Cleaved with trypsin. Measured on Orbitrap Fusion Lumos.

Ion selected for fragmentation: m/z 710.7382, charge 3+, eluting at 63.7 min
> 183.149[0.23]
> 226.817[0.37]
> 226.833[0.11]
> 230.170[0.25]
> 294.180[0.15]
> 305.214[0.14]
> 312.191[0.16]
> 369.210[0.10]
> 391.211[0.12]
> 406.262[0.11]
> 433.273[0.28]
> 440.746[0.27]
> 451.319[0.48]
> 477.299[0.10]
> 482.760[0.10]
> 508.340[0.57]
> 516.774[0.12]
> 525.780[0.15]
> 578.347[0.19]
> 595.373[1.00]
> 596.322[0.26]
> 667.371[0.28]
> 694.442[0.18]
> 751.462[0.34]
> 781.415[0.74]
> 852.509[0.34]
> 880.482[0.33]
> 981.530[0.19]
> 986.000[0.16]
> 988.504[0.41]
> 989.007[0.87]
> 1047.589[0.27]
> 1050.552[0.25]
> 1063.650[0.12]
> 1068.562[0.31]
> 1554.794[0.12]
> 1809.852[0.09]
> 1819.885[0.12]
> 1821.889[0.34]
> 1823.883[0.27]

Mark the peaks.
y3 (595.37), b4 (781.42), y2 (508.34), y1 (451.32), y6 (852.51), y5 (751.46), b5 (880.48), b7 (1068.56), b3 (667.37), b1 (433.27), b7-H2O (1050.55), b6 (981.53), y3-NH3 (578.35), y4 (694.44), PIT internal (312.19), PIT-H2O internal (294.18), tag ion (305.21), PITG internal (369.21)

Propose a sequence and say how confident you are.
[TMTpro]-QYANVTSPITGVSGK[TMTpro] (confidence 0.99)

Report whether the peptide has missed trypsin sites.
It has none.

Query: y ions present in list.
y1, y2, y3, y4, y5 and y6.